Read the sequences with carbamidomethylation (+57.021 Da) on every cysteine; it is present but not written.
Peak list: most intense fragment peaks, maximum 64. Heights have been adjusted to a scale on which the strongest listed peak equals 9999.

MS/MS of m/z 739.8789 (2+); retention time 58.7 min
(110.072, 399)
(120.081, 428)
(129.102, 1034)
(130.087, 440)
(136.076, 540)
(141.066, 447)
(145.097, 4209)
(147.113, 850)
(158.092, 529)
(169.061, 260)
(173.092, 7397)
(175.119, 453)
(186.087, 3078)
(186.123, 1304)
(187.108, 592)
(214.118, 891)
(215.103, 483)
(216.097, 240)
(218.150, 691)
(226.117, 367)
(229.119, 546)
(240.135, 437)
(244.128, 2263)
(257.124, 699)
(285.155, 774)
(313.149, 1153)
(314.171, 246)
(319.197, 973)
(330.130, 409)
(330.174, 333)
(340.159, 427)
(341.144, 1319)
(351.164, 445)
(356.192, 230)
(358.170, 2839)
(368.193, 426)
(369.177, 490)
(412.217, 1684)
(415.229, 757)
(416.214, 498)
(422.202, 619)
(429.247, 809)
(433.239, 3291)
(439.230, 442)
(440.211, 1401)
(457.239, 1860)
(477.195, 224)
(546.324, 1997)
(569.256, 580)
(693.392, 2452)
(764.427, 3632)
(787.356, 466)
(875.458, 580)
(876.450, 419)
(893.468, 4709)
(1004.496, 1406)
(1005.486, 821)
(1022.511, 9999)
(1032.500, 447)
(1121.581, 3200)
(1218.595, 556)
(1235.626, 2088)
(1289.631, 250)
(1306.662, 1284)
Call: TAANVEEAFINTAK
Certainty: confident
Formula: C64H103N17O23; Monoisotopic mass: 1477.7413 Da; Protein match: Ras-related protein Rab-2A (100119318, A0A7M7G7Y9); Protein positions: 152-165; Protein's organism: Nasonia vitripennis; Precursor neutral mass: 1477.743 Da
Interpreted peaks:
147.11,y1+
218.15,y2+
319.20,y3+
433.24,y4+
546.32,y5+
693.39,y6+
764.43,y7+
893.47,y8+
1022.51,y9+
1121.58,y10+
1235.63,y11+
1306.66,y12+
173.09,b2+
244.13,b3+
358.17,b4+
457.24,b5+
129.10,y1-H2O+
130.09,y1-NH3+
415.23,y4-H2O+
416.21,y4-NH3+
875.46,y8-H2O+
876.45,y8-NH3+
1004.50,y9-H2O+
1005.49,y9-NH3+
1218.60,y11-NH3+
1289.63,y12-NH3+
226.12,b3-H2O+
340.16,b4-H2O+
341.14,b4-NH3+
439.23,b5-H2O+
440.21,b5-NH3+
569.26,b6-NH3+
145.10,a2+
330.17,a4+
429.25,a5+
158.09,internal AN-CO
186.09,internal AN
186.12,internal NV-CO
214.12,internal NV
216.10,internal NT
229.12,internal VE
257.12,internal AAN
285.16,internal ANV
330.13,internal EEA
356.19,internal AANV
477.20,internal EEAF
120.08,Imm-F

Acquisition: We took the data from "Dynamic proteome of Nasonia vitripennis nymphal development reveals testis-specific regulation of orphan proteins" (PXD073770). Organism(s): Nasonia vitripennis. Digestion was done with trypsin. Measurements were performed with Q Exactive HF as the instrument.